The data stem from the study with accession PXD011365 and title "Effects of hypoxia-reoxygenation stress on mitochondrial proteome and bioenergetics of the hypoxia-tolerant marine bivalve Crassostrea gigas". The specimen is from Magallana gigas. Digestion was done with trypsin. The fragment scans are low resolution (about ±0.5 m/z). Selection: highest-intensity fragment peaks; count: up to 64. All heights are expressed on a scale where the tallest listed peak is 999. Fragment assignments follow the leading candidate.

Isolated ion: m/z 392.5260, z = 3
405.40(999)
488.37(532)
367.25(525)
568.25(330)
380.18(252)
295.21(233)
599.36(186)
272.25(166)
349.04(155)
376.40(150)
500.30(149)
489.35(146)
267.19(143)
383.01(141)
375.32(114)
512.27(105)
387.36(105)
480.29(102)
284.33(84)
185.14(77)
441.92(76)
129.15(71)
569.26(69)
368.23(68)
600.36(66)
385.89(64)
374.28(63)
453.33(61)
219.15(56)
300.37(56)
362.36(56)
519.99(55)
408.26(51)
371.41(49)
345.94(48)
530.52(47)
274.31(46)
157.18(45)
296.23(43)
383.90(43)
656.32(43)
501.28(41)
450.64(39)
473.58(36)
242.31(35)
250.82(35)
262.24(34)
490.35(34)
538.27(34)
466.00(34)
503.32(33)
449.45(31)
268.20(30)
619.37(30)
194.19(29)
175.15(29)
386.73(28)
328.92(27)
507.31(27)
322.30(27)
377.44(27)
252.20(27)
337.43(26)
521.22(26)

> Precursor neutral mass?
Applying (m/z − 1.00728) × 3 yields 1174.556 Da.

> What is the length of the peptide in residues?
Its length is 9 residues.

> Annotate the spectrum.
y1 +R (175.15); y2 +F (322.30); y3 +M (453.33); y4 +D (568.25); y6²⁺ +LK (405.40); b2 +HN (252.20); b3 +D (367.25); b4 +L (480.29); y5²⁺ or b3-H2O (349.04); b3 isotope (368.23); y4 isotope (569.26)

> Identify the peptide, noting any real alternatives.
HNDLKDMFR [99%]

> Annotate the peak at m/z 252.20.
You are looking at b2 at m/z 252.20, which corresponds to the first 2 residues (HN), charge 1+.

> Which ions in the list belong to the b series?
b2, b3 and b4.

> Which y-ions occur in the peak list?
y1, y2, y3, y4 and y6.